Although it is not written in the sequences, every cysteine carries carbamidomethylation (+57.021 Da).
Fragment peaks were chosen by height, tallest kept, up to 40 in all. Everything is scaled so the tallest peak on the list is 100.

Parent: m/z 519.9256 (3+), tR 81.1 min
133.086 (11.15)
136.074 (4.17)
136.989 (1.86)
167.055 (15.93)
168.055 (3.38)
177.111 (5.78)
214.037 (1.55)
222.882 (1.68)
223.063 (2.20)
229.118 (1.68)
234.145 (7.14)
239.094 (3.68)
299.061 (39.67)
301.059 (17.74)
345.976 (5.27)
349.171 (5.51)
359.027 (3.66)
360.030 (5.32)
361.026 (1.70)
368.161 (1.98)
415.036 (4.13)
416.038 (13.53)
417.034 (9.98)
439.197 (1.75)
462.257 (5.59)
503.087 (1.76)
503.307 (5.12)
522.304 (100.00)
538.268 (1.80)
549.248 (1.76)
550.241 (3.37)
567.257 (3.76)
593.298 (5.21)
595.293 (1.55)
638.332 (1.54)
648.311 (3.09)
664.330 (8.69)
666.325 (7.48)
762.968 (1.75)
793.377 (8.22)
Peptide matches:
  QGFYAVVEAMIDSK (confidence 99%)
PTMs: none | Chemical formula: C70H108N16O22S | Mass error: +0.3 ppm | Residues the ladder does not order: Q1-A5, S13-K14
Fragment ions: y6 664.33; y7 793.38; b6 666.33; y2 234.15; y4 462.26; y3 349.17; y5 593.30; imm(Y) 136.07; b5 567.26; b6-H2O 648.31; b5-H2O 549.25; a6 638.33

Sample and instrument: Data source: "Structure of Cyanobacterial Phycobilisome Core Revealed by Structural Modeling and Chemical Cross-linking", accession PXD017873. The sample analysed here came from Synechocystis sp. PCC 6803 substr. GT-S. The protein sample was treated with trypsin for digestion. Mass spectrometer used: Q Exactive HF.